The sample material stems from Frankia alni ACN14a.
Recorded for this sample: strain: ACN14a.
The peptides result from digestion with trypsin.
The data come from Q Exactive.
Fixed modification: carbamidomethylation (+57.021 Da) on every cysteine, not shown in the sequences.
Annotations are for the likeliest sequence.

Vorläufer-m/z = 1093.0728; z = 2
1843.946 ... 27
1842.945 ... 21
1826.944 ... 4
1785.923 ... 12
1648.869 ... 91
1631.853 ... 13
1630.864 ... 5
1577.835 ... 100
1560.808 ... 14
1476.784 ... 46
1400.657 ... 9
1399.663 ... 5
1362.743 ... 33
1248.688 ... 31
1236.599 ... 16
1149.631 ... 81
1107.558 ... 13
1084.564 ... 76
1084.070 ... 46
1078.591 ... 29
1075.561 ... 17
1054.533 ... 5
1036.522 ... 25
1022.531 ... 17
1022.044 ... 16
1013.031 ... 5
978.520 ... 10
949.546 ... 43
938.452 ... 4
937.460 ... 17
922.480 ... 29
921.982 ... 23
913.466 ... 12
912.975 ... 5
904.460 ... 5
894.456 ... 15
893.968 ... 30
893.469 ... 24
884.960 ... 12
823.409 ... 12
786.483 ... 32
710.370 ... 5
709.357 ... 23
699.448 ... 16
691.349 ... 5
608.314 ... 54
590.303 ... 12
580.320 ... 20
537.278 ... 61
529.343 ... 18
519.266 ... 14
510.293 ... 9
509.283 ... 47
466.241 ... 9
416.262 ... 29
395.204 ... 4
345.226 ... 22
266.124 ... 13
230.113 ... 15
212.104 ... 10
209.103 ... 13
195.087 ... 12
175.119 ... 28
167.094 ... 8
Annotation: 175.119: y(1) +R, 345.226: y(3) +GL, 416.262: y(4) +A, 529.343: y(5) +I, 699.448: y(7) +GL, 786.483: y(8) +S, 949.546: y(9) +Y, 1078.591: y(10) +E, 1149.631: y(11) +A, 1248.688: y(12) +V, 1362.743: y(13) +N, 1476.784: y(14) +N, 1577.835: y(15) +T, 1648.869: y(16) +A, 1785.923: y(17) +H, 893.469: y(17)^2, 1842.945: y(18) +G, 921.982: y(18)^2, 978.520: y(19)^2 +I, 1022.044: y(20)^2 +S, 230.113: b(3) +AAS, 537.278: b(6) +IGH, 608.314: b(7) +A, 709.357: b(8) +T, 823.409: b(9) +N, 937.460: b(10) +N, 1036.522: b(11) +V, 1107.558: b(12) +A, 1236.599: b(13) +E, 1399.663: b(14) +Y, 1560.808: y(15)-NH3, 1630.864: y(16)-H2O, 1631.853: y(16)-NH3, 884.960: y(17)-NH3^2, 912.975: y(18)-H2O^2, 913.466: y(18)-NH3^2, 1013.031: y(20)-H2O^2, 212.104: b(3)-H2O, 519.266: b(6)-H2O, 590.303: b(7)-H2O, 691.349: b(8)-H2O, 509.283: a(6), 580.320: a(7), 1084.070: p-H2O^2, 1084.564: p-NH3^2, 167.094: int GH-CO, 195.087: int GH, 209.103: int HA, 266.124: int GHA, 395.204: int SIGH, 893.968: y(17)^2 isotope, 922.480: y(18)^2 isotope, 1843.946: y(18) isotope
Putative peptide: AASIGHATNNVAEYSGLIAGLR
Match probability: 99%
Other candidates: n/a
Mods: none | Chemical formula: C94H153N29O31 | Precursor error: +1.1 ppm | Matched intensity: 93% | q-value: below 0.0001 | Protein: Bifunctional protein (Ribonuclease H/phosphoglycerate mutase) (FRAAL2221, Q0RNL6) | Position in protein: 57-78 | Protein's organism: Frankia alni | Order not shown by the fragments: G16-L17, G20-L21